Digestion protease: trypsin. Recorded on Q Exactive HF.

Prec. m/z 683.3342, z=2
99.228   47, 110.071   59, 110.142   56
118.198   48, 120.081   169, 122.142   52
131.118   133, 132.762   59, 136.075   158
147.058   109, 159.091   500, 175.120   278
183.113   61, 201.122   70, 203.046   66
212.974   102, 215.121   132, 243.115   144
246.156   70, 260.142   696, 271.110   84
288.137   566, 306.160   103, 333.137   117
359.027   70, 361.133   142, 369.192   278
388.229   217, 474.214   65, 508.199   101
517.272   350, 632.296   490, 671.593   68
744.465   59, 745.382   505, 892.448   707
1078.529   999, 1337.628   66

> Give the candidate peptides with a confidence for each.
LC(pam)WFLDEAAAR
Match confidence: very high, 99%

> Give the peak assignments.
{"1078.529": "y9", "892.448": "y8", "260.142": "a2", "288.137": "b2", "745.382": "y7", "159.091": "imm W", "632.296": "y6", "517.272": "y5", "175.120": "y1", "388.229": "y4", "120.081": "imm F", "361.133": "int(C(pam)W)", "333.137": "int(C(pam)W-CO)", "508.199": "int(C(pam)WF)", "246.156": "y2", "474.214": "b3"}

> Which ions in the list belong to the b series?
b2 and b3.

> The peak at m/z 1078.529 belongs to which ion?
It is y9 at m/z 1078.529: the last 9 residues (WFLDEAAAR), charge 1+.

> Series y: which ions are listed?
y1, y2, y4, y5, y6, y7, y8 and y9.